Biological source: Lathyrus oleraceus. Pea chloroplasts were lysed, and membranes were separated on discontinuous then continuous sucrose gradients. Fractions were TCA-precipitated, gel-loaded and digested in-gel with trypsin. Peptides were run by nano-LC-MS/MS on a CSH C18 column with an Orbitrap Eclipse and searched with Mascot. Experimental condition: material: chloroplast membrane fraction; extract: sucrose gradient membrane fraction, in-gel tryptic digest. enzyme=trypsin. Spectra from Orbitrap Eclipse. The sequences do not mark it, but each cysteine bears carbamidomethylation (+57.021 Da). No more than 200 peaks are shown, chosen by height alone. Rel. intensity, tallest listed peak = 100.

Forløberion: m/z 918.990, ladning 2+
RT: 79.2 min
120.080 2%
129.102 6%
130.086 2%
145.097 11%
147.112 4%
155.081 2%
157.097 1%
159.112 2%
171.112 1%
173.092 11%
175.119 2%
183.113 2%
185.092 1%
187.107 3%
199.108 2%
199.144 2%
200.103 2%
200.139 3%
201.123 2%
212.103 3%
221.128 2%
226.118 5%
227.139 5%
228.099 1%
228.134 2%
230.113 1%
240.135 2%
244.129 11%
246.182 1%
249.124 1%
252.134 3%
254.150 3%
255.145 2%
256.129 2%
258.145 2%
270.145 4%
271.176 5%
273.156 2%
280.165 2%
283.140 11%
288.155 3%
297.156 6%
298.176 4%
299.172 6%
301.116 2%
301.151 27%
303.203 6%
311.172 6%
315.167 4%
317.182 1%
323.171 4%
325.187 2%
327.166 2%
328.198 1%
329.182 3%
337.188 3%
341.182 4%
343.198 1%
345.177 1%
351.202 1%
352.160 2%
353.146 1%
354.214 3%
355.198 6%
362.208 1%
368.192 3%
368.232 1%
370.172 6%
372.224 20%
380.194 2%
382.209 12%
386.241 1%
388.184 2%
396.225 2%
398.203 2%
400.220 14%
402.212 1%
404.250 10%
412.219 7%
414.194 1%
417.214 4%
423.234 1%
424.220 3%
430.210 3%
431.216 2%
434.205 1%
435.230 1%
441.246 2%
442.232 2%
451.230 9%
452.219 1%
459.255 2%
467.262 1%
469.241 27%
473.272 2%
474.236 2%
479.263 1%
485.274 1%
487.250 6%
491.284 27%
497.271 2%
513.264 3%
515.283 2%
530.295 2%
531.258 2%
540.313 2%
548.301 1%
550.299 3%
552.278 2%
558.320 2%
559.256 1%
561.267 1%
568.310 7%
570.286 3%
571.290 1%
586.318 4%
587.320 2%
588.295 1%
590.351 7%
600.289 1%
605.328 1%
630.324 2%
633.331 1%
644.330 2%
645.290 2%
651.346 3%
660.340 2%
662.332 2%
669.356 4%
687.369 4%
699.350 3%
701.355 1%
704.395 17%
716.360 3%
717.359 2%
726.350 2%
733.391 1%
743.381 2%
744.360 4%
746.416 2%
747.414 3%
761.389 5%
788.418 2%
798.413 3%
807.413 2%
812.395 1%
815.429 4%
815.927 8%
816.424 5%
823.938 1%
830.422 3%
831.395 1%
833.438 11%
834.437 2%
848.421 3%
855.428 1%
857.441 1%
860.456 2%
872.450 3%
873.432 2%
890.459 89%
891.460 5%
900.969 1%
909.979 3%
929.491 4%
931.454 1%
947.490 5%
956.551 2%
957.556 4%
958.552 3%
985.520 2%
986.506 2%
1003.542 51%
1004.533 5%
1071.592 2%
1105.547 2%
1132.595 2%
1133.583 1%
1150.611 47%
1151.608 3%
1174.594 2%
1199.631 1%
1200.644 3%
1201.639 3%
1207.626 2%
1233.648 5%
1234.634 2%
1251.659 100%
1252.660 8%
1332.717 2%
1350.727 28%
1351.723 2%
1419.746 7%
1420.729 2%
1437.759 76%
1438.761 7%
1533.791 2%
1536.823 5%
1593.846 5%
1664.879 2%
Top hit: TAAGVSVTFLGENVSTGVK
Certainty: 99%
PTMs: none | Chemical formula: C80H133N21O28 | Calculated monoisotopic mass: 1835.9629 Da | Share of listed intensity explained: 73% | Bonds covered: 17 of 18 | Residues whose order the peaks leave open: T1-A2
Ion assignments: y1 +K = 147.112, y2 +V = 246.182, y3 +G = 303.203, y4 +T = 404.250, y5 +S = 491.284, y6 +V = 590.351, y7 +N = 704.395, y8 +E = 833.438, y9 +G = 890.459, y10 +L = 1003.542, y11 +F = 1150.611, y12 +T = 1251.659, y13 +V = 1350.727, y14 +S = 1437.759, y15 +V = 1536.823, y16 +G = 1593.846, y17 +A = 1664.879, b2 +TA = 173.092, b3 +A = 244.129, b4 +G = 301.151, b5 +V = 400.220, b6 +S = 487.250, b7 +V = 586.318, b8 +T = 687.369, b12 = 1133.583, y1-H2O = 129.102, y1-NH3 = 130.086, y4-H2O = 386.241, y5-H2O = 473.272, y8-H2O = 815.429, y9-H2O = 872.450, y9-NH3 = 873.432, y11-H2O = 1132.595, y12-H2O = 1233.648, y12-NH3 = 1234.634, y13-H2O = 1332.717, y14-H2O = 1419.746, y14-NH3 = 1420.729, y16-H2O++ = 788.418, y17-H2O++ = 823.938, b2-H2O = 155.081, b3-H2O = 226.118, b4-H2O = 283.140, b5-H2O = 382.209, b6-H2O = 469.241, b7-H2O = 568.310, b8-H2O = 669.356, a2 = 145.097, a4 = 273.156, a5 = 372.224, a6 = 459.255, precursor-H2O++ = 909.979, int. GV = 157.097, int. VS-CO = 159.112, int. LG = 171.112, int. VT-H2O = 183.113, int. VS = 187.107, int. AAG = 200.103, int. VT = 201.123, int. TF-CO = 221.128, int. AGV = 228.134, int. TGV-H2O = 240.135, int. TF = 249.124, int. TGV = 258.145, int. SVT-H2O = 270.145, int. SVT = 288.155, int. AAGV = 299.172, int. GEN = 301.116, int. AGVS = 315.167, int. GVSV = 343.198, int. VSTG = 345.177, int. TFL = 362.208, imm. F = 120.080, b7 13C = 587.320, y8 13C = 834.437, y9 13C = 891.460, y11 13C = 1151.608, y12 13C = 1252.660, y13 13C = 1351.723, y14 13C = 1438.761